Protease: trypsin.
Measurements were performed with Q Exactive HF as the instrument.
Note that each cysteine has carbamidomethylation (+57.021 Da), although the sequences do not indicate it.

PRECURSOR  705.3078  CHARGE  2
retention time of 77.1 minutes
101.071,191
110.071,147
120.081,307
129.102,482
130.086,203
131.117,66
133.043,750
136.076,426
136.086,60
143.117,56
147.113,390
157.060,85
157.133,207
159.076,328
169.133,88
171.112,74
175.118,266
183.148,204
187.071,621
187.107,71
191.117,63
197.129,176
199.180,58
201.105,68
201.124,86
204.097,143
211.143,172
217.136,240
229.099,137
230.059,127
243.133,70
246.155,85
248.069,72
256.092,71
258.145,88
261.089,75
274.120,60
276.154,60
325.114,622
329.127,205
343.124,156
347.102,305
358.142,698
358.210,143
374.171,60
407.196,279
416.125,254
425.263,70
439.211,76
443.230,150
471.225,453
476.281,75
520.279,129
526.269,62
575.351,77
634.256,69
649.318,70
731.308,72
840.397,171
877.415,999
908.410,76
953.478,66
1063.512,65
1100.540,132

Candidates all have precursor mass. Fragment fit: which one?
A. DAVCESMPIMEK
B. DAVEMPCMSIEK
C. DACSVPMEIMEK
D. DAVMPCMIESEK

Result: C, DACSVPMEIMEK. Matched b and y ions: 5 for A, 4 for B, 10 for C and 3 for D.

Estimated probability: 0.99
Annotation: 129.102 = y1-H2O, 130.086 = y1-NH3, 133.043 = C(cam) immonium, 147.113 = y1, 159.076 = a2, 187.071 = b2, 258.145 = y2-H2O, 276.154 = y2, 347.102 = b3, 358.142 = int(PME), 374.171 = int(MEI), 407.196 = y3, 416.125 = b4-H2O, 439.211 = y7++, 471.225 = int(PMEI), 520.279 = y4, 649.318 = y5, 731.308 = int(PMEIME), 877.415 = y7, 1063.512 = y9